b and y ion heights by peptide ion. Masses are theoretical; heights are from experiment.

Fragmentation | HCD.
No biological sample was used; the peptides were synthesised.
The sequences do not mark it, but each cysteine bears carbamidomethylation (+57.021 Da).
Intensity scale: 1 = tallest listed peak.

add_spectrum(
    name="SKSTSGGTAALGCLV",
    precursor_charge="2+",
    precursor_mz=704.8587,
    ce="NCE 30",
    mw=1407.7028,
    mz=[118.086,216.134,231.170,303.148,389.190,391.201,404.214,424.709,448.222,481.251,491.246,509.762,548.267,561.307,589.777,605.289,632.344,646.319,703.381,706.337,777.374,848.411,961.495,1018.516,1178.547,1291.631],
    h=[0.11,0.22,1.00,0.04,0.05,0.19,0.06,0.27,0.11,0.17,0.07,0.12,0.06,0.16,0.18,0.09,0.20,0.10,0.06,0.12,0.21,0.65,0.52,0.36,0.76,0.06],
    ann=["y1","b2","y2","b7(2+)","b9(2+)","y3","b4","b10(2+)","y4","b11(2+)","b5","b12(2+)","b6","y5","b13(2+)","b7","y6","b14(2+)","y7","b8","b9","b10","b11","b12","b13","b14"]
)

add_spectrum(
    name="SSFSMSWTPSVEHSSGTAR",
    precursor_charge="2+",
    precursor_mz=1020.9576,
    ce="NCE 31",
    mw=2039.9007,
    mz=[175.071,175.119,322.140,404.225,409.172,491.257,540.212,564.276,578.289,614.799,627.244,707.839,715.348,751.355,844.391,914.371,943.459,1030.491,1127.544,1228.592,1414.671,1501.703],
    h=[0.02,0.04,0.05,0.02,0.08,0.05,0.04,0.10,0.11,0.04,0.03,0.02,0.17,0.02,0.14,0.02,0.04,0.06,1.00,0.30,0.13,0.12],
    ann=["b2","y1","b3","y4","b4","y5","b5","y11(2+)","y6","y12(2+)","b6","y13(2+)","y7","y14(2+)","y8","b8","y9","y10","y11","y12","y13","y14"]
)

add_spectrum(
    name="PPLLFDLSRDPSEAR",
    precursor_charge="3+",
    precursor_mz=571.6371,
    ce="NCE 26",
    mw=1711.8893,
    mz=[175.119,195.113,246.156,308.197,421.281,459.225,515.767,520.300,559.283,568.349,573.281,577.814,646.815,674.310,683.376,703.357,734.378,759.899,769.896,808.426],
    h=[0.05,0.04,0.35,0.05,0.05,0.01,0.47,0.03,0.41,0.03,0.07,0.31,0.25,0.02,0.20,0.44,0.38,0.34,0.01,1.00],
    ann=["y1","b2","y2","b3","b4","y8(2+)","y9(2+)","b9(2+)","y5","b5","y10(2+)","b10(2+)","y11(2+)","y6","b6","y12(2+)","b13(2+)","y13(2+)","b14(2+)","y14(2+)"]
)

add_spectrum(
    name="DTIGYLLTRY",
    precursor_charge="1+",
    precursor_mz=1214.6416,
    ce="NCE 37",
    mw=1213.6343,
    mz=[217.082,330.166,338.182,387.187,439.230,550.251,552.314,663.335,665.398,776.419,828.461,885.483,998.567,1033.568,1099.615],
    h=[0.27,0.17,0.13,1.00,0.12,0.44,0.10,0.17,0.10,0.04,0.04,0.06,0.08,0.13,0.64],
    ann=["b2","b3","y2","b4","y3","b5","y4","b6","y5","b7","y6","y7","y8","b9","y9"]
)

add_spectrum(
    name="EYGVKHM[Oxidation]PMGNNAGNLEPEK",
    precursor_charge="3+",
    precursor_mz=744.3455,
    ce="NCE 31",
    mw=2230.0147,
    mz=[147.113,276.155,293.113,350.135,373.208,431.200,502.251,545.246,615.335,630.779,685.822,687.800,729.378,759.340,786.399,808.851,827.869,857.436,861.392,865.393,891.917,929.914,969.962,971.479,1085.522,1142.544,1273.584,1370.637],
    h=[0.17,0.08,0.05,0.06,1.00,0.12,0.09,0.02,0.06,0.08,0.08,0.05,0.05,0.05,0.38,0.05,0.04,0.23,0.11,0.06,0.04,0.08,0.12,0.14,0.05,0.24,0.04,0.11],
    ann=["y1","y2","b2","b3","y3","b7(2+)","y4","b9(2+)","y5","b11(2+)","y13(2+)","b12(2+)","y6","y14(2+)","y7","b15(2+)","y15(2+)","y8","b7","b16(2+)","y16(2+)","b17(2+)","y18(2+)","y9","y10","y11","y12","y13"]
)

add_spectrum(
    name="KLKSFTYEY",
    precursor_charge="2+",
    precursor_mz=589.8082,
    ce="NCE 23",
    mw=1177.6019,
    mz=[182.081,242.186,311.124,370.281,434.750,474.187,499.271,575.235,604.382,705.429,809.335,868.493,937.430,997.535,1050.514],
    h=[0.46,0.07,0.15,0.09,0.04,0.07,1.00,0.04,0.07,0.13,0.02,0.39,0.13,0.43,0.15],
    ann=["y1","b2","y2","b3","b7(2+)","y3","b8(2+)","y4","b5","b6","y6","b7","y7","b8","y8"]
)

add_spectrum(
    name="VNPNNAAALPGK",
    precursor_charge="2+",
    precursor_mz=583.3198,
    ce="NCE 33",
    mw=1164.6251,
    mz=[147.113,204.134,214.119,301.187,414.271,476.764,485.308,533.786,539.257,556.345,627.382,741.425,855.468,952.521],
    h=[0.06,0.12,0.21,1.00,0.14,0.42,0.10,0.02,0.20,0.18,0.11,0.17,0.17,0.32],
    ann=["y1","y2","b2","y3","y4","y10(2+)","y5","y11(2+)","b5","y6","y7","y8","y9","y10"]
)

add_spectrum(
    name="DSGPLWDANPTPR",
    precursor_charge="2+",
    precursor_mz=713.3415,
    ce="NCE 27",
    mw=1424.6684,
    mz=[175.119,203.066,272.172,357.140,373.219,470.272,478.733,535.275,583.801,584.315,612.312,655.352,656.304,770.379,842.368,956.458,1069.542,1154.511,1166.595,1223.617],
    h=[0.02,0.01,0.17,0.09,0.04,0.37,0.04,0.01,0.45,0.27,0.35,0.35,0.19,1.00,0.05,0.89,0.13,0.02,0.07,0.04],
    ann=["y1","b2","y2","b4","y3","y4","y8(2+)","y9(2+)","y10(2+)","y5","y11(2+)","y6","b6","y7","b8","y8","y9","b11","y10","y11"]
)

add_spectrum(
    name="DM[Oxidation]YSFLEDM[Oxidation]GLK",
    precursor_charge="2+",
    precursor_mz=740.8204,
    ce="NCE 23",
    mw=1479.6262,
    mz=[147.113,260.197,263.070,317.218,426.133,464.254,513.165,579.281,609.789,660.233,683.307,708.323,773.317,821.407,902.360,968.476,1017.387,1055.508,1218.571,1334.528],
    h=[0.08,0.01,1.00,0.06,0.37,0.08,0.23,0.19,0.06,0.04,0.05,0.43,0.09,0.48,0.04,0.45,0.02,0.55,0.59,0.02],
    ann=["y1","y2","b2","y3","b3","y4","b4","y5","y10(2+)","b5","y11(2+)","y6","b6","y7","b7","y8","b8","y9","y10","b11"]
)

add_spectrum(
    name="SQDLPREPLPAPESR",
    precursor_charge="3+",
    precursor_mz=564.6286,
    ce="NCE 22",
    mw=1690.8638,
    mz=[216.098,244.627,262.151,328.672,331.125,413.706,433.740,444.209,462.233,488.246,518.775,559.283,567.301,602.820,624.838,656.336,681.380,738.894,826.405,923.458,1036.542],
    h=[0.26,0.05,0.03,1.00,0.14,0.03,0.02,0.09,0.17,0.20,0.43,0.14,0.04,0.07,0.42,0.67,0.10,0.56,0.03,0.01,0.25],
    ann=["b2","y4(2+)","y2","y6(2+)","b3","b7(2+)","y8(2+)","b4","b8(2+)","y4","b9(2+)","y5","b10(2+)","b11(2+)","y11(2+)","y6","y12(2+)","y13(2+)","b7","b8","b9"]
)

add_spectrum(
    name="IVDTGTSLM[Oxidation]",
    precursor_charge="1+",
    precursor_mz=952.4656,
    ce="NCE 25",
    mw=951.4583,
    mz=[166.053,213.160,279.137,328.187,366.169,429.234,467.217,486.256,524.238,587.304,625.286,674.336,740.313,787.420,839.382],
    h=[0.56,0.10,0.65,0.11,0.69,0.19,0.62,0.18,0.67,0.81,1.00,0.94,0.92,0.96,0.11],
    ann=["y1","b2","y2","b3","y3","b4","y4","b5","y5","b6","y6","b7","y7","b8","y8"]
)